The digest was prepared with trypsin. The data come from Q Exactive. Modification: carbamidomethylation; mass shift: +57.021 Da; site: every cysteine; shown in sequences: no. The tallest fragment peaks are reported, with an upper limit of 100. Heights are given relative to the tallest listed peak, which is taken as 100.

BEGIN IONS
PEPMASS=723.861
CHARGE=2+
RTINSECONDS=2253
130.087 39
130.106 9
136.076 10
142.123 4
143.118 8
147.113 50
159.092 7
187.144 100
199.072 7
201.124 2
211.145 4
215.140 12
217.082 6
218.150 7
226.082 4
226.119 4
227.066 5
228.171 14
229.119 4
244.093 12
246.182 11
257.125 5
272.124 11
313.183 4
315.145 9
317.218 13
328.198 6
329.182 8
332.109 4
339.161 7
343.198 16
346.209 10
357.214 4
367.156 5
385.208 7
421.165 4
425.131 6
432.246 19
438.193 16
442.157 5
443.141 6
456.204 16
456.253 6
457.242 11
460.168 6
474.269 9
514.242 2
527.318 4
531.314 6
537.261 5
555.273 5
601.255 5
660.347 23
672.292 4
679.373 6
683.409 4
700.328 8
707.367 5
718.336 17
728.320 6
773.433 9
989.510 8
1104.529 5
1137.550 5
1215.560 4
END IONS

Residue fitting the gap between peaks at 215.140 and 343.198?
The gap comes to 128.058. The residue that fits is glutamine (Q), residue mass 128.059.

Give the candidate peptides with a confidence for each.
TIQDSEIWQQAK - highly likely, 90%

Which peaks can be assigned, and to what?
y1 (147.113), y2 (218.150), y3 (346.209), y4 (474.269), y5 (660.347), y6 (773.433), y8 (989.510), y9 (1104.529), b2 (215.140), b3 (343.198), y1-NH3 (130.087), y2-NH3 (201.124), y3-H2O (328.198), y3-NH3 (329.182), y4-H2O (456.253), y4-NH3 (457.242), y10-NH3 (1215.560), a2 (187.144), SE-H2O internal (199.072), SE internal (217.082), QD internal (244.093), QQ internal (257.125), WQ internal (315.145), DSE internal (332.109), QDSE internal (460.168), WQQA internal (514.242), imm W (159.092)

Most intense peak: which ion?
The signal at m/z 187.144 is annotated a2: the first 2 residues (TI), charge 1+, minus CO.

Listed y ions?
y1, y2, y3, y4, y5, y6, y8 and y9.

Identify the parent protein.
BPI fold containing family A member 2 (BPIFA2, F7DU87), residues 64 to 75 (other genes whose proteins hold it: 1).